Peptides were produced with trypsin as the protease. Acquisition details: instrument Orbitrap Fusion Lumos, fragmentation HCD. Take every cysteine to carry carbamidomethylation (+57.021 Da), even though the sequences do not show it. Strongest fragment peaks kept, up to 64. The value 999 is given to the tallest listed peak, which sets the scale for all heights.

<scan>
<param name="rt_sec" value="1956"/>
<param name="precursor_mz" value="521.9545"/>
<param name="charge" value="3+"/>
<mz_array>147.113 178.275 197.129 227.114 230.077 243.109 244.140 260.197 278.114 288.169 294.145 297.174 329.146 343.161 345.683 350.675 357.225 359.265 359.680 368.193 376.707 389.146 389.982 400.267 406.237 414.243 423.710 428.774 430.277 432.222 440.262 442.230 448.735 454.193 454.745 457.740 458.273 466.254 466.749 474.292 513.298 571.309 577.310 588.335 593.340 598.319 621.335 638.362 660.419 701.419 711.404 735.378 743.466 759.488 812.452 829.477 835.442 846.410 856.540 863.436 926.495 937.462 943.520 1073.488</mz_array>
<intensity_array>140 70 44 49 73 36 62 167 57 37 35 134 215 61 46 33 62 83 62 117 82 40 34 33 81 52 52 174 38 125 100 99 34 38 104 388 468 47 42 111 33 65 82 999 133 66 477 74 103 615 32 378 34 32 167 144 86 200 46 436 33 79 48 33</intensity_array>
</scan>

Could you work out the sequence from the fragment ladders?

With a charge of 3+, the precursor at m/z 521.9545 amounts to 1562.842 Da as a neutral molecule.

y ladder, read from the C-terminal end, beginning with water plus a proton (19.018):
y1 147.113: +128.095 = K
y2 260.197: +113.084 = L/I
y3 359.265: +99.068 = V
y4 474.292: +115.027 = D
y5 588.335: +114.043 = N
y6 701.419: +113.084 = L/I
y7 829.477: +128.058 = Q
y8 943.520: +114.043 = N
Beyond the last y ion, up to the whole peptide (MH+): 620.33 = an unread stretch

b ladder from the N-terminus, baseline proton = 1.007:
b2 244.140: +243.133 = a gap (could be D + K, or R + S, in either order)
b3 357.225: +113.085 = L/I
b4 458.273: +101.048 = T
b5 621.335: +163.062 = Y
b6 735.378: +114.043 = N
b7 863.436: +128.058 = Q

That gives [243.133 Da]LTYNQLNDVLK; these steps do not settle the rest. L is written for L/I.

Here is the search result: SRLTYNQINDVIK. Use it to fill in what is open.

The gap of 243.133 is SR, calculated 243.133.
Calculated mass 1562.842 Da; observed 1562.842 Da.

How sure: 99%
Peak assignments: y1 at 147.11, b2-NH3 at 227.11, internal-ND at 230.08, internal-NQ at 243.11, b2 at 244.14, y2 at 260.20, internal-YN at 278.11, internal-NDV at 329.15, internal-IND at 343.16, b3 at 357.23, y3 at 359.27, b6-NH3^2+ at 359.68, b6^2+ at 368.19, y7-H2O^2+ at 406.24, b7-NH3^2+ at 423.71, a4 at 430.28, b7^2+ at 432.22, b4-H2O at 440.26, internal-INDV at 442.23, b4 at 458.27, y4 at 474.29, y5-NH3 at 571.31, y5 at 588.34, a5 at 593.34, b5 at 621.34, y6 at 701.42, b6 at 735.38, y7-NH3 at 812.45, y7 at 829.48, a7 at 835.44, b7-NH3 at 846.41, b7 at 863.44, y8-NH3 at 926.50, y8 at 943.52